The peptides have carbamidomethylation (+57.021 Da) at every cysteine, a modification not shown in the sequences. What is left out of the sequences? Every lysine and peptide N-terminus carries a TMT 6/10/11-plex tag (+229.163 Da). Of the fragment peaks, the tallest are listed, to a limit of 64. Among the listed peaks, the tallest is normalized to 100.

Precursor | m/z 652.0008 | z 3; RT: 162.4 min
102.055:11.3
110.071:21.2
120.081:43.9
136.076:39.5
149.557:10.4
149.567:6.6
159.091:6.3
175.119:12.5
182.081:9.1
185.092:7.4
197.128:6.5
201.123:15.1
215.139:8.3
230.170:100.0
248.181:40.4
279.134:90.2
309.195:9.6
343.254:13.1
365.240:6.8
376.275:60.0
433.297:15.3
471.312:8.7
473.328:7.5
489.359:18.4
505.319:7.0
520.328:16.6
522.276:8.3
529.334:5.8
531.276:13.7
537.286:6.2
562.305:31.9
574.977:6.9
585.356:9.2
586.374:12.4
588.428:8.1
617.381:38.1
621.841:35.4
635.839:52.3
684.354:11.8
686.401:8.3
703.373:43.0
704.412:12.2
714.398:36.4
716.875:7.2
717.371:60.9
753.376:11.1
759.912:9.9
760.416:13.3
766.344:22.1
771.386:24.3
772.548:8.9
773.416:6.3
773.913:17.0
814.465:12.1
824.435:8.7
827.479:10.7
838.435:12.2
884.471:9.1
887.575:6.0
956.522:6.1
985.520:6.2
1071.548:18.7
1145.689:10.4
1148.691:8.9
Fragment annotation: {"182.08": "y(1)", "279.13": "y(2)", "522.28": "b(2)", "766.34": "b(4)", "562.31": "b(5)++", "635.84": "b(6)++", "717.37": "b(7)++", "773.91": "b(8)++", "838.44": "b(9)++", "365.24": "a(1)", "102.06": "imm E", "120.08": "imm F", "136.08": "imm Y", "230.17": "intact tag"}
Top hit: YEEDKFYLEPY, secure, 99%
PTMs: only the fixed ones
Calculated mass: 1952.9813 Da
Precursor error: -0.4 ppm
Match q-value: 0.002
Protein: Cytochrome b-c1 complex subunit 7 (UQCRB, A0A4X1U2M7)
Species: Sus scrofa

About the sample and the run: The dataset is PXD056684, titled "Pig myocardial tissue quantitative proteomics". Organism of origin: Sus scrofa domesticus. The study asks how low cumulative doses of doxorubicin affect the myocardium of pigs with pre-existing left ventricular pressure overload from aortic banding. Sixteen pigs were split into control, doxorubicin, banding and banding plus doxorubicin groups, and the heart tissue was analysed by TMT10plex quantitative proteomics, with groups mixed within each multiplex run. Experimental condition: strain: Large White; material: myocardial tissue. The protease here was trypsin. Instrument = Orbitrap Fusion; fragmentation = HCD.